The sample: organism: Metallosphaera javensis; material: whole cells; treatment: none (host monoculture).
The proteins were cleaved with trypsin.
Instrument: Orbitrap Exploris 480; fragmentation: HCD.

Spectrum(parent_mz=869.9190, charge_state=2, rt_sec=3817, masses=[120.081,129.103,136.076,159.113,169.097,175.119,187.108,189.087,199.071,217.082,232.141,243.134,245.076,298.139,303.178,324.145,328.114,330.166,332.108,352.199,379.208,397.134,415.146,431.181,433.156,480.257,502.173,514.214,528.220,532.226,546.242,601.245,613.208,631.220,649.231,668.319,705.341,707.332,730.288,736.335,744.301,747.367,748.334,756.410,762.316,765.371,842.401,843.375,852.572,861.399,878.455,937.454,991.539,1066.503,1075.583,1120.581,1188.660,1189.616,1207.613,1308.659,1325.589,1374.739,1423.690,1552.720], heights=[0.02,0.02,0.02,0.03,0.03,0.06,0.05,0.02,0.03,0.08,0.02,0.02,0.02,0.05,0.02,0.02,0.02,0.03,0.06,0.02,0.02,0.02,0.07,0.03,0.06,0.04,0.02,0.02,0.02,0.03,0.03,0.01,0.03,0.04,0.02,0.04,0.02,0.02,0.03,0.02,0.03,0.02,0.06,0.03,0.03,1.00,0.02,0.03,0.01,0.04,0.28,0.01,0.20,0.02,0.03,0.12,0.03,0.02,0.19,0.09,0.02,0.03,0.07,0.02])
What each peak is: 175.119 = y1, 232.141 = y2, 379.208 = y3, 480.257 = y4, 668.319 = y6, 765.371 = y7, 878.455 = y8, 991.539 = y9, 1120.581 = y10, 1207.613 = y11, 1308.659 = y12, 1423.690 = y13, 1552.720 = y14, 187.108 = b2, 431.181 = b4, 532.226 = b5, 747.367 = y7-H2O, 169.097 = b2-H2O, 298.139 = b3-H2O, 514.214 = b5-H2O, 601.245 = b6-H2O, 730.288 = b7-H2O, 843.375 = b8-H2O, 159.113 = a2, 189.087 = internal TS, 199.071 = internal SE-H2O, 217.082 = internal SE, 243.134 = internal EL, 245.076 = internal ED, 330.166 = internal SEL, 332.108 = internal SED, 433.156 = internal SEDT, 120.081 = immonium F
Likeliest peptide: VSEDTSELLPGMTFGR (confidence 0.99)
Chemical formula: C74H119N19O27S
Calculated monoisotopic mass: 1737.8244 Da
Mass error: -0.5 ppm
Explained intensity: 78%
Bond coverage: 13 of 15
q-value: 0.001
Cleavage: one end was not made by the enzyme